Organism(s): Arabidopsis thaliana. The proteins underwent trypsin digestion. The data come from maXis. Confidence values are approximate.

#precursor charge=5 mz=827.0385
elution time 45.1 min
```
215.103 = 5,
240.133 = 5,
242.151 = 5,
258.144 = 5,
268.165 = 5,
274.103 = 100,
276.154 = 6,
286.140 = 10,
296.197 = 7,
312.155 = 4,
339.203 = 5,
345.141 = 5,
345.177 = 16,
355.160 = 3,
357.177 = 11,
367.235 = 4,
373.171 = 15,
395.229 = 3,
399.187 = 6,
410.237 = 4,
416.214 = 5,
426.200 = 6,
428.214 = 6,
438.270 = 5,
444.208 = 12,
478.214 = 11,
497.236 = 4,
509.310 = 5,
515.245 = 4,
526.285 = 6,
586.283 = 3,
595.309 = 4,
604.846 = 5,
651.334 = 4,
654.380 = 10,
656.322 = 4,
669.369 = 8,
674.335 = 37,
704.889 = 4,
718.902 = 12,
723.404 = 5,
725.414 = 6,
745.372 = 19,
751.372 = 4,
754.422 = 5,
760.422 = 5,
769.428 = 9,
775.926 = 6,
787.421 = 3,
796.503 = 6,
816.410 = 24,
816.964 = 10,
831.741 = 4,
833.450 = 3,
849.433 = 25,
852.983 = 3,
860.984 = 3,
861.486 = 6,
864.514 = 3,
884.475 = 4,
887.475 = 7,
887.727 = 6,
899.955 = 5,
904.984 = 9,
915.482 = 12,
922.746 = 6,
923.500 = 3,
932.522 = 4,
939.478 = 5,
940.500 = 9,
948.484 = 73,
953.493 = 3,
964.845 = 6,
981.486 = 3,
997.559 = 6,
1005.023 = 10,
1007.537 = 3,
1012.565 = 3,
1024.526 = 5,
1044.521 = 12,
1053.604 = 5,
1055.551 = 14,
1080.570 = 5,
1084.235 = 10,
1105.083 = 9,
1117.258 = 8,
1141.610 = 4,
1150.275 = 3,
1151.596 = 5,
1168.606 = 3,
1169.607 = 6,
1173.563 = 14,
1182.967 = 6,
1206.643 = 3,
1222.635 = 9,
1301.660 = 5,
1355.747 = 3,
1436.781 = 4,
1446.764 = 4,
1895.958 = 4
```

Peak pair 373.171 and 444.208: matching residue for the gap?
The distance between the peaks is 71.037, which fits the residue mass of alanine (A), 71.037.

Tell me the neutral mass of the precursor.
First m/z − 1.00728, then × 5: 4130.156 Da.

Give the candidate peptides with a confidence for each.
1. SADVAAAPVVTEKPITDKEVTIPTPVAEKEEVAAPVSDEK	very strong

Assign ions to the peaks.
y2 276.154, y4 478.214, y6 674.335, y7 745.372, y8 816.410, y9 915.482, y10 1044.521, y11 1173.563, y12 1301.660, y12++ 651.334, y14++ 751.372, y16++ 849.433, y17++ 899.955, y18 1895.958, y18++ 948.484, y19++ 1005.023, y20++ 1055.551, y21++ 1105.083, y22++ 1169.607, y27++ 1446.764, y27+++ 964.845, y28+++ 1007.537, y30+++ 1084.235, y31+++ 1117.258, y32+++ 1150.275, b3 274.103, b4 373.171, b5 444.208, b6 515.245, b7 586.283, b16++ 775.926, y2-H2O 258.144, y6-H2O 656.322, y18-H2O++ 939.478, b4-H2O 355.160, b5-H2O 426.200, b6-H2O 497.236, b13-NH3 1222.635, b19-NH3++ 953.493, a4 345.177, a5 416.214, internal-DV 215.103, internal-AAP 240.133, internal-VAA 242.151, internal-APV 268.165, internal-ADV 286.140, internal-PVV 296.197, internal-AAPV 339.203, internal-ADVA 357.177, internal-APVV 367.235, internal-PTPV 395.229, internal-PVSD 399.187, internal-PVVTE 526.285, internal-PTPVAE 595.309, internal-PVVTEK 654.380

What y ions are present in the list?
y2, y4, y6, y7, y8, y9, y10, y11, y12, y14, y16, y17, y18, y19, y20, y21, y22, y27, y28, y30, y31 and y32.

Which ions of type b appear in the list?
b3, b4, b5, b6, b7 and b16.